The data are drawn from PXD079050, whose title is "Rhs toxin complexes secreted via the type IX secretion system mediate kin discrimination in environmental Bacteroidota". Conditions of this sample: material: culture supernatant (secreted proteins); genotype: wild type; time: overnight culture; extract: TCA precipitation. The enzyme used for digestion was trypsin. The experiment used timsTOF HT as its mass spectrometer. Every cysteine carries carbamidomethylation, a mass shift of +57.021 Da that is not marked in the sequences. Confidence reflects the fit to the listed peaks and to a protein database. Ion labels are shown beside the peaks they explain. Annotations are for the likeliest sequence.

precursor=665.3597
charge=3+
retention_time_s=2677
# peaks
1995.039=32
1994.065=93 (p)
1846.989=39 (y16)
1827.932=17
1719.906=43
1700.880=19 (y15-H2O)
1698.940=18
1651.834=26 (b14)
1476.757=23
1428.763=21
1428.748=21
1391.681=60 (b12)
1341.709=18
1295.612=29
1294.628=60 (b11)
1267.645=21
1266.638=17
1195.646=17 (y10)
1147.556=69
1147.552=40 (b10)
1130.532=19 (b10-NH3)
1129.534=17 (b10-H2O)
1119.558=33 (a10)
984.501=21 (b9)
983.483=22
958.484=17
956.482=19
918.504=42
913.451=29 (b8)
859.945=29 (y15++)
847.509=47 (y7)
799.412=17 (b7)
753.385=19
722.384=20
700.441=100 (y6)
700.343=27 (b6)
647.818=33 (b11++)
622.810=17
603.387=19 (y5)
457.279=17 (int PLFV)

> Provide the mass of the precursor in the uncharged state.
The value is 1993.057 Da, the product of (m/z − 1.00728) and 3.

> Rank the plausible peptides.
FKETGHVNAYFPLFVPK
Estimated probability: 99%

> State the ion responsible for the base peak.
m/z 700.441 represents y6, namely the last 6 residues (PLFVPK), charge 1+.

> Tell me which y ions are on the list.
y5, y6, y7, y10, y15 and y16.

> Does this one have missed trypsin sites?
The peptide has 1, after K2.

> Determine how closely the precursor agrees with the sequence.
The calculated m/z is 665.3560, so the error is +5.6 ppm.